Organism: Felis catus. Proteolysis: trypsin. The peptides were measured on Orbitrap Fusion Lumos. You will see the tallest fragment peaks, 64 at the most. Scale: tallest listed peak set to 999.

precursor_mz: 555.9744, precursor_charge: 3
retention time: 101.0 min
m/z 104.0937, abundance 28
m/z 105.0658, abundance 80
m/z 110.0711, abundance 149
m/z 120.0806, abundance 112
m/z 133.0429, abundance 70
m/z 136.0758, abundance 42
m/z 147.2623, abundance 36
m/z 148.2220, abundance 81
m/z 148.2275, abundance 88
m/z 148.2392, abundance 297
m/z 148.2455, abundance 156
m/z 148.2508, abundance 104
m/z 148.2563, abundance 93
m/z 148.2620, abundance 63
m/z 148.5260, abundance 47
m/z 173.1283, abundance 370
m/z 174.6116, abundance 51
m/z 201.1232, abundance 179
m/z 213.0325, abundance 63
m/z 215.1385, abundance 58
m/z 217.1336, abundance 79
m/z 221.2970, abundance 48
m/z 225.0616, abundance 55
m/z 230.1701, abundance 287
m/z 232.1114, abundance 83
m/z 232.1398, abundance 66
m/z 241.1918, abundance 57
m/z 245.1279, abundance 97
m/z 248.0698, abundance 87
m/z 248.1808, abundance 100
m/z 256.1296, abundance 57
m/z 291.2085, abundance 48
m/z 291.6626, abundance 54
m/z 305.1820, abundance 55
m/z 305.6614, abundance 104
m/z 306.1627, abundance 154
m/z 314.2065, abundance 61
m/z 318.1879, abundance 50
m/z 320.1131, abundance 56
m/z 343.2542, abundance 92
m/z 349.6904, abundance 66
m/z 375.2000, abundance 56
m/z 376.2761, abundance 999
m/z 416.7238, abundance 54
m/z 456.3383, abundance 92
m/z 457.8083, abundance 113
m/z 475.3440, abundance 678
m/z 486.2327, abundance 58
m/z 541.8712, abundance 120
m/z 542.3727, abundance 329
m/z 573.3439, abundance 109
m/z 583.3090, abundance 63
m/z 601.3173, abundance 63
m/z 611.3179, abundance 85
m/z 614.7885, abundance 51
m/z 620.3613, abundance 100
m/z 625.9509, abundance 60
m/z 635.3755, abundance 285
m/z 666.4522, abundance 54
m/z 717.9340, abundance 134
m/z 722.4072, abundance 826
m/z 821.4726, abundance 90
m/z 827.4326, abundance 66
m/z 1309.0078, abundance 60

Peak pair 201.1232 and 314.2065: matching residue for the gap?
Gap: 113.0833 | Match: leucine or isoleucine (L/I) | Residue mass: 113.0841

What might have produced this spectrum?
TVLETGPFVSC[Carbamidomethyl]VK[TMT6plex] [0.99]

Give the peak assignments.
376.28 is y1, 722.41 is y4, 475.34 is y2, 173.13 is a2, 230.17 is tag ion, 635.38 is y3, 201.12 is b2, 120.08 is immonium F, 245.13 is internal PF, 821.47 is y5, 248.07 is internal SC[Carbamidomethyl], 217.13 is internal PF-CO, 133.04 is immonium C(cam), 827.43 is b8-H2O, 601.32 is b6, 583.31 is b6-H2O, 314.21 is b3, 256.13 is internal TGP, 318.19 is y3^2